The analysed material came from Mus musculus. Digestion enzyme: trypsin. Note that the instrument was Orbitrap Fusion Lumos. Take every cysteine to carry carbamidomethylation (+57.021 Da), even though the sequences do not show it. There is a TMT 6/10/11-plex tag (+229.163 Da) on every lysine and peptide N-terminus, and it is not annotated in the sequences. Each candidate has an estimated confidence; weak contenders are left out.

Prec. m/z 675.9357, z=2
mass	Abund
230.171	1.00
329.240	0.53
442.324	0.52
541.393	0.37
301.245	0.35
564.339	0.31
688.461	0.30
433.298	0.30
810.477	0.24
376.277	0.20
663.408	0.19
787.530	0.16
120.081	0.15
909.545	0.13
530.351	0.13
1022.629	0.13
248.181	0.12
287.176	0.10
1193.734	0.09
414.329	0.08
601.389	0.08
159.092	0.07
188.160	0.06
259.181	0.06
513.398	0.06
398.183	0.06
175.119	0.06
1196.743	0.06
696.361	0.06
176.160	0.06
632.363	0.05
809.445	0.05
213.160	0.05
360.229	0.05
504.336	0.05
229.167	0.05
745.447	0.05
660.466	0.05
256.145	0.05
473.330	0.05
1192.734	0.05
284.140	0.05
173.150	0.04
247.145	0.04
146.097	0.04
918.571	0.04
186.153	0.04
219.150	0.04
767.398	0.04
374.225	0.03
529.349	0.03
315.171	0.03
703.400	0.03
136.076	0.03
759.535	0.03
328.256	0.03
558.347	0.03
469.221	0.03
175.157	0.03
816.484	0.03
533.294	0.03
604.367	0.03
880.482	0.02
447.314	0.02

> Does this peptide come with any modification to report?
No, none.

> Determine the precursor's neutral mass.
By the relation M = (m/z − 1.00728) × 2, M is 1349.857 Da.

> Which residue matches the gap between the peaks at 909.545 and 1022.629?
With a residue mass of 113.084, leucine or isoleucine (L/I) matches the gap of 113.084.

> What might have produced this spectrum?
VLVFVMGK, 0.99

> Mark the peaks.
| m/z | ion |
|---|---|
| 376.277 | y1 |
| 433.298 | y2 |
| 564.339 | y3 |
| 663.408 | y4 |
| 810.477 | y5 |
| 909.545 | y6 |
| 1022.629 | y7 |
| 329.240 | b1 |
| 442.324 | b2 |
| 541.393 | b3 |
| 688.461 | b4 |
| 787.530 | b5 |
| 918.571 | b6 |
| 301.245 | a1 |
| 414.329 | a2 |
| 513.398 | a3 |
| 660.466 | a4 |
| 759.535 | a5 |
| 213.160 | internal LV |
| 219.150 | internal VF-CO |
| 247.145 | internal VF |
| 360.229 | internal LVF |
| 120.081 | imm F |
| 230.171 | intact tag |

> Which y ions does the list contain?
y1, y2, y3, y4, y5, y6 and y7.

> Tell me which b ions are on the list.
b1, b2, b3, b4, b5 and b6.

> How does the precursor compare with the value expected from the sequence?
The expected m/z is 675.9328, making the error +4.3 ppm.

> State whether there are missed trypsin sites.
No.